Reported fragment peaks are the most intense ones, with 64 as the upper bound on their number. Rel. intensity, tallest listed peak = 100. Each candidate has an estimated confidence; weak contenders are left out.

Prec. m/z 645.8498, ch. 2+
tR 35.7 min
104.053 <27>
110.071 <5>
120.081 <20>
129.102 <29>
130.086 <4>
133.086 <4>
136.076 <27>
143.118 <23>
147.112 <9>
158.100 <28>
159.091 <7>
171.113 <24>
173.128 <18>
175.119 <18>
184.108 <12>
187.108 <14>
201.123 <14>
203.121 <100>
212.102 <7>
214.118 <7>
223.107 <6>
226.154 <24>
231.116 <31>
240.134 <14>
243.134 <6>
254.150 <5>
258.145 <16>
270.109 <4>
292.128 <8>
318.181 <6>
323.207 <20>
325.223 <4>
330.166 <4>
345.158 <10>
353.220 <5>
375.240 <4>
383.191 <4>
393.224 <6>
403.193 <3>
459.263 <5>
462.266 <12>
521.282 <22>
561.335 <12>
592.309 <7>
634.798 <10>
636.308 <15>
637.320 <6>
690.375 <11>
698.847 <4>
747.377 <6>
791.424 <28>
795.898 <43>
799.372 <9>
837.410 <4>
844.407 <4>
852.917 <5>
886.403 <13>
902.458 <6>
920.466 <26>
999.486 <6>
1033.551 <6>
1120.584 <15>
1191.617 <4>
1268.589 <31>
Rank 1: VASLETEVSSLR
Assignment confidence: 99%
Modifications: none
Formula: C54H95N15O21
Calculated mass: 1289.6827 Da
Precursor error: +1.8 ppm
Share of listed intensity explained: 25%
Cleavages seen: 9 of 11
Matched peaks: a(2) 143.12, b(2) 171.11, y(1) 175.12, b(3)-H2O 240.13, b(3) 258.15, internal-SLE 330.17, b(4)-H2O 353.22, y(4) 462.27, y(5) 561.34, y(6) 690.38, y(7) 791.42, y(8)-H2O 902.46, y(8) 920.47, y(9) 1033.55, y(10) 1120.58, y(11) 1191.62

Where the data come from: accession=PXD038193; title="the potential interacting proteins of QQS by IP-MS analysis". This one is from Arabidopsis thaliana. The sample: material: anthers; time: flower stage 12-15; genotype: QQS overexpression (35S:QQS-GFP); extract: anti-GFP immunoprecipitation. The enzyme used for digestion was trypsin. The measurements used LTQ as the mass spectrometer and HCD for fragmentation.